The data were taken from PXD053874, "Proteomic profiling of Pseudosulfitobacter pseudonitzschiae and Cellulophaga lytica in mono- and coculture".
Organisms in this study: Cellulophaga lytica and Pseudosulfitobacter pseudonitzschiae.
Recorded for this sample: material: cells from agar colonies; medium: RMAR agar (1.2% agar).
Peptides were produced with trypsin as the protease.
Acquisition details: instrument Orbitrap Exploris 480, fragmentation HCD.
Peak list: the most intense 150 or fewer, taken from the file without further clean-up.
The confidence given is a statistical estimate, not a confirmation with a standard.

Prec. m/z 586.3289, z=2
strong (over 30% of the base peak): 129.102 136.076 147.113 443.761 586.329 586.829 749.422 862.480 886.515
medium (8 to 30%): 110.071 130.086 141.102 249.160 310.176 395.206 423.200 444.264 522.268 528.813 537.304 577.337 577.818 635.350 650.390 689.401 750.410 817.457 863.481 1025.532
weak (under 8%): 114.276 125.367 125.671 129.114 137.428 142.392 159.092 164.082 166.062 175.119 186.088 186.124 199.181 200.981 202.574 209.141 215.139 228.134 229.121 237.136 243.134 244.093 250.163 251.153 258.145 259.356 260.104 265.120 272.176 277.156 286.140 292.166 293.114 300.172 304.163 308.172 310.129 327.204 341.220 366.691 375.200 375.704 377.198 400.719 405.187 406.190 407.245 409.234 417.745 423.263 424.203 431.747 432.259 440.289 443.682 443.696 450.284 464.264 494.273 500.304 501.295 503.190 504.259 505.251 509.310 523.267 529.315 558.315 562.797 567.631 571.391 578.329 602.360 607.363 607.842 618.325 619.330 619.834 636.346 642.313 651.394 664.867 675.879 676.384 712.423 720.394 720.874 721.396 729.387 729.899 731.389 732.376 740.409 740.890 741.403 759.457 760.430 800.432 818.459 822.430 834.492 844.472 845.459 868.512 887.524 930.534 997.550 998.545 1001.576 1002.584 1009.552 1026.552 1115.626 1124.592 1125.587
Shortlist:
* N(deam)GIHVINLYK: 0.99
Formula: C54H86N14O15
Calculated mass: 1170.6397 Da
Error: +3.0 ppm
Explained intensity: 70%
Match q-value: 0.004
Protein: Small ribosomal subunit protein uS2 (rpsB, F0RC28)
Location: 37-46
Order not fixed by the main ion series: none
Assignments: precursor++ = 586.329, y7++ = 443.761, imm(Y) = 136.076, b8 = 862.480, y1 = 147.113, precursor++ isotope = 586.829, y1-H2O = 129.102, y7 = 886.515, y5 = 650.390, y2 = 310.176, b5 = 522.268, imm(H) = 110.071, b4 = 423.200, precursor-NH3++ = 577.818, y7++ isotope = 444.264, y9++ = 528.813, y1-NH3 = 130.086, b6 = 635.350, a4 = 395.206, int(LY-CO) = 249.160, b8 isotope = 863.481, b9 = 1025.532, y4 = 537.304, y8++ = 500.304, b8-NH3 = 845.459, y5 isotope = 651.394, b7-H2O = 731.389, y7 isotope = 887.524, a5 = 494.273, int(HV) = 237.136, y3 = 423.263, int(VINL) = 440.289, y2-H2O = 292.166, int(HV-CO) = 209.141, int(VIN) = 327.204, y9++ isotope = 529.315, b7++ = 375.200, int(HVIN) = 464.264, int(LY) = 277.156, int(IN) = 228.134, b8-H2O = 844.472, b5 isotope = 523.267, b7-NH3 = 732.376, a3 = 258.145, int(GIH) = 308.172, b4 isotope = 424.203, b4-H2O = 405.187, a9 = 997.550, int(INL) = 341.220, b7++ isotope = 375.704, b8++ = 431.747, b5-H2O = 504.259, int(LY-CO) isotope = 250.163, b3 = 286.140, b6-NH3 = 618.325, b7-NH3++ = 366.691, int(IH) = 251.153